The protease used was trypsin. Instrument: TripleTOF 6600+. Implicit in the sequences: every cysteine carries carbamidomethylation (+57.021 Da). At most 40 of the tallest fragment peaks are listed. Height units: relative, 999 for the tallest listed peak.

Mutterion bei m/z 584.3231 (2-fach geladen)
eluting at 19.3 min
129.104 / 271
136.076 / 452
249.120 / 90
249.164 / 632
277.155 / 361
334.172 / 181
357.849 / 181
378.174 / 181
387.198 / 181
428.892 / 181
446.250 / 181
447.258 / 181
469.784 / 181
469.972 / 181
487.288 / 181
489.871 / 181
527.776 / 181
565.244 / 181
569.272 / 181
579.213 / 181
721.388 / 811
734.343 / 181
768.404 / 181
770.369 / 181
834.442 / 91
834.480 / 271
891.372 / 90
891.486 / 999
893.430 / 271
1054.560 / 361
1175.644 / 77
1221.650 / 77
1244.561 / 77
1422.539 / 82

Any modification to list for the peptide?
No, there is none to report.

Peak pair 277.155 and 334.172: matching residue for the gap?
The step is 57.017; glycine (G) has residue mass 57.021 and matches it.

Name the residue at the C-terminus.
Lysine, i.e. K.

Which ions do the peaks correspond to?
y4+ at 487.288; y6+ at 721.388; y7+ at 834.480; y8+ at 891.486; y8++ at 446.250; y9+ at 1054.560; y9++ at 527.776; b2+ at 277.155; b3+ at 334.172; b4+ at 447.258; b8+ at 893.430; a2+ at 249.164; Y immonium at 136.076

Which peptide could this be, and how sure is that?
IYGISFPDKK (confidence 99%)